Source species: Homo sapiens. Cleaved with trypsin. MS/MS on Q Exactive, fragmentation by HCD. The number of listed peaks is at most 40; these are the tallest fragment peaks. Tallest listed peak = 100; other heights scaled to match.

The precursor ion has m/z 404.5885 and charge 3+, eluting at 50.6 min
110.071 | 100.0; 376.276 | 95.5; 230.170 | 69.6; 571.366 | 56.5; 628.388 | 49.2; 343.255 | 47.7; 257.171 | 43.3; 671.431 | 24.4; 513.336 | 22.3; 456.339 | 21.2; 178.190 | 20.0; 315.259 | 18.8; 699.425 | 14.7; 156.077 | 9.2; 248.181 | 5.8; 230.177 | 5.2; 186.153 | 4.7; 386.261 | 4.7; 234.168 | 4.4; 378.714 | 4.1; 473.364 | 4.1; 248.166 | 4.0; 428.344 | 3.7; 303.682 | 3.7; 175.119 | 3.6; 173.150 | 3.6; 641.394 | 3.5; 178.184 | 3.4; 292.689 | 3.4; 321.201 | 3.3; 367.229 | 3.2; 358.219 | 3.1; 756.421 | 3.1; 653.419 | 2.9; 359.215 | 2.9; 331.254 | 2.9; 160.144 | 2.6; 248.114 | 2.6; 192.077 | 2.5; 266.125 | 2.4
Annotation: 376.276 -> y1 +K(tmt); 513.336 -> y2 +H; 257.171 -> y2 2+; 292.689 -> y3 2+ +A; 641.394 -> y4 +G; 321.201 -> y4 2+; 756.421 -> y5 +D; 378.714 -> y5 2+; 343.255 -> b1 +(tmt)-L; 456.339 -> b2 +I; 571.366 -> b3 +D; 628.388 -> b4 +G; 699.425 -> b5 +A; 315.259 -> a1; 428.344 -> a2; 671.431 -> a5; 266.125 -> int GAH; 110.071 -> immonium H; 230.170 -> tag ion
Best match: (tmt)-LIDGAHK(tmt)
P(correct): 99%
PTMs: a TMT 6/10/11-plex tag on the N-terminus and a TMT 6/10/11-plex tag on K7
Formula: C49[13C]8H96N12[15N]2O14
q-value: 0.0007
Specificity: one end was not made by the enzyme